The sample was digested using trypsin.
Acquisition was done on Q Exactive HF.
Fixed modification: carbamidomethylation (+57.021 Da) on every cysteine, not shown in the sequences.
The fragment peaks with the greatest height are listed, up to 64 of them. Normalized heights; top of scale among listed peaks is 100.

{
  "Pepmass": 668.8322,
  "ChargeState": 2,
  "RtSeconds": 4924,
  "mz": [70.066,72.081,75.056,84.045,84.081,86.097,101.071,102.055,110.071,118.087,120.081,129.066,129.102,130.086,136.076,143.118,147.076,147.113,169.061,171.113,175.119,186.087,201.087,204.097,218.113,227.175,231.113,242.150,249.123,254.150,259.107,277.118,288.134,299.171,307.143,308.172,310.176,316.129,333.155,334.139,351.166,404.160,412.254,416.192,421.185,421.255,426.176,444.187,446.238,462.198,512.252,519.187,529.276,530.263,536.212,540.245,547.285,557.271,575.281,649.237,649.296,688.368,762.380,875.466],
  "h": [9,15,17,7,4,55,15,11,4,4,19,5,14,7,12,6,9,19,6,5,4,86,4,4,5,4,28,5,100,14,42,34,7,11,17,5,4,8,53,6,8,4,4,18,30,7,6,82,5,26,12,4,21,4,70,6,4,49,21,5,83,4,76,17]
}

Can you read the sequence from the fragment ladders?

A precursor at m/z 668.8322 with charge 2+ means a neutral mass of 1335.650 Da.

From a start of water plus a proton (19.018), the y ions read from the C-terminal end:
y1 147.113: +128.095 = K
y2 307.143: +160.030 = C(+57.02)
y3 421.185: +114.042 = N
y4 536.212: +115.027 = D
y5 649.296: +113.084 = L/I
y6 762.380: +113.084 = L/I
y7 875.466: +113.086 = L/I
What remains between the final y ion and the whole peptide (MH+)? 461.19 = a stretch of undetermined residues

b ions: N-terminus first, starting mass one proton (1.007):
b2 277.118: +276.111 = a gap, perhaps E + F
b3 334.139: +57.021 = G
b4 462.198: +128.059 = Q
b5 575.281: +113.083 = L/I
b6 688.368: +113.087 = L/I

Together the steps give [gap 276.111]GQLLLDNCK, with each open stretch written as its mass. L stands for leucine or isoleucine, which have the same mass.

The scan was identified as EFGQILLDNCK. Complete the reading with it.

The gap of 276.111 is EF, calculated 276.111.
Whole peptide: calculated 1335.649 Da, measured 1335.650.

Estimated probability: 99%
Peak annotations: 147.113 y(1)+ | 307.143 y(2)+ | 421.185 y(3)+ | 536.212 y(4)+ | 649.296 y(5)+ | 762.380 y(6)+ | 875.466 y(7)+ | 277.118 b(2)+ | 334.139 b(3)+ | 462.198 b(4)+ | 575.281 b(5)+ | 688.368 b(6)+ | 129.102 y(1)-H2O+ | 130.086 y(1)-NH3+ | 404.160 y(3)-NH3+ | 519.187 y(4)-NH3+ | 259.107 b(2)-H2O+ | 316.129 b(3)-H2O+ | 444.187 b(4)-H2O+ | 557.271 b(5)-H2O+ | 102.055 a(1)+ | 249.123 a(2)+ | 547.285 a(5)+ | 186.087 internal GQ | 227.175 internal IL | 242.150 internal QI | 299.171 internal GQI | 333.155 internal FGQ | 412.254 internal GQIL | 446.238 internal FGQI | 84.045 immonium E-H2O | 84.081 immonium K-NH3 | 86.097 immonium L/I | 101.071 immonium Q | 120.081 immonium F